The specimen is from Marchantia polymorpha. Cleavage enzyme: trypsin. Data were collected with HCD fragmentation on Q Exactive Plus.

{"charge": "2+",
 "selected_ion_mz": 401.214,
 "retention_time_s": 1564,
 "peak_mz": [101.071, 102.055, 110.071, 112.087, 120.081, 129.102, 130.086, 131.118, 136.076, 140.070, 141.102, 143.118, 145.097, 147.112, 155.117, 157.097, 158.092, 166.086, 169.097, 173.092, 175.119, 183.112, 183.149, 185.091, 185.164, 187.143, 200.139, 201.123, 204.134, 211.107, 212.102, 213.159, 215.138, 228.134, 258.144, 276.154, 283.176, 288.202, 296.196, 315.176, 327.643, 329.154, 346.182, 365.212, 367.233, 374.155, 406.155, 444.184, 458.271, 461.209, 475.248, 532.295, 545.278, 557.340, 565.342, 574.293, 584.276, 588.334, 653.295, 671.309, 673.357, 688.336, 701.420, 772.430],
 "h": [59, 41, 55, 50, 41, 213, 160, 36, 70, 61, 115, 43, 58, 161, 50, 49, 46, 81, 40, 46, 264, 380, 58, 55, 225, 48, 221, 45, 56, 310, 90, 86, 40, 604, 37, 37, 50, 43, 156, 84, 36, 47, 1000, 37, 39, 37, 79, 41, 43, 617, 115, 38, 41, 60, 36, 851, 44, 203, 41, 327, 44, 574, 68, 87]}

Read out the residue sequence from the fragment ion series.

For precursor m/z 401.214 and charge 2+: neutral mass 800.413 Da.

Reading from the C-terminal end, the y series starts at water plus a proton (19.018):
y1 175.119: +156.101 = R
y3 346.182: +171.063 = a gap that fits G + N (order open)
y4 461.209: +115.027 = D
y5 574.293: +113.084 = L/I
y6 688.336: +114.043 = N
Remainder from the last y ion to MH+: 113.08 = L/I

Combined: LNLD<171.063>R. These steps give only the mass of each gap. Mass does not tell L from I, so L stands for either.

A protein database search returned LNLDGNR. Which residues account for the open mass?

- GN: calculated 171.064, observed 171.063
Its calculated mass is 800.414 Da, and the precursor gives 800.413.

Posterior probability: 0.99
Identified fragments: 346.182 y3, 574.293 y5, 461.209 y4, 228.134 b2, 688.336 y6, 671.309 y6-NH3, 211.107 b2-NH3, 175.119 y1, 200.139 a2, 112.087 Imm-R-NH3, 329.154 y3-NH3, 158.092 y1-NH3, 444.184 y4-NH3